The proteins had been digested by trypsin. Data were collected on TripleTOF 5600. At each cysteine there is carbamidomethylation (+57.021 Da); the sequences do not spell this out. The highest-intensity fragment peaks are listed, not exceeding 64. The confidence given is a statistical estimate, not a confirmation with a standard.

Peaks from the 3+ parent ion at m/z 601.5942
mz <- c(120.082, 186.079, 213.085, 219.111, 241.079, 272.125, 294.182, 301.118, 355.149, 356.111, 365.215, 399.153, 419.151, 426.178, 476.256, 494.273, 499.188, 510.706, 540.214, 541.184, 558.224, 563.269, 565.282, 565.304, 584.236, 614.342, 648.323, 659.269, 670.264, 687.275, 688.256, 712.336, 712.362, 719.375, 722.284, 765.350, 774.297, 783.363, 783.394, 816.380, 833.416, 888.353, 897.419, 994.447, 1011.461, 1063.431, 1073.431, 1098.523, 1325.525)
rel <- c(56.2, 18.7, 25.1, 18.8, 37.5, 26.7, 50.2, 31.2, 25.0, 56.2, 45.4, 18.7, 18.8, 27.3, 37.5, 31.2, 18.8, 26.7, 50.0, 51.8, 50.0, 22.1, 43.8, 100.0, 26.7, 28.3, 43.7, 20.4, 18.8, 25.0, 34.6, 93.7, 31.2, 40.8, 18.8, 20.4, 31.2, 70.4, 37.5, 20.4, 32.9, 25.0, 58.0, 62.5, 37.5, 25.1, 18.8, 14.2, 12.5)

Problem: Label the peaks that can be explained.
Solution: y2 at 294.182 | y3 at 365.215 | y5 at 565.304 | y6 at 712.336 | y7 at 783.363 | y8 at 897.419 | y9 at 1011.461 | b5 at 558.224 | y4-H2O at 476.256 | y7-CH4SO at 719.375 | y7-H2O at 765.350 | y8-CH4SO at 833.416 | y9-NH3 at 994.447 | b2-NH3 at 241.079 | b3-NH3 at 356.111 | b5-H2O at 540.214 | b5-NH3 at 541.184 | b6-H2O at 687.275 | b6-NH3 at 688.256 | b7-H2O at 774.297 | b8-H2O at 888.353 | b10-H2O at 1073.431 | internal-AEA at 272.125 | imm(F) at 120.082

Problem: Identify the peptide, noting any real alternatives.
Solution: QEDANFSNNAM[Oxidation]AEAFK - 99%

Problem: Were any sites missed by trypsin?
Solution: None were missed.

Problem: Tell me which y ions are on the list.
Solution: y2, y3, y5, y6, y7, y8 and y9.

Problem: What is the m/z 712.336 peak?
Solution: You are looking at y6 at m/z 712.336, which corresponds to the last 6 residues (MAEAFK), charge 1+.

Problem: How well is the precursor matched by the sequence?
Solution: Theory gives m/z 601.5932; the error is then +1.7 ppm.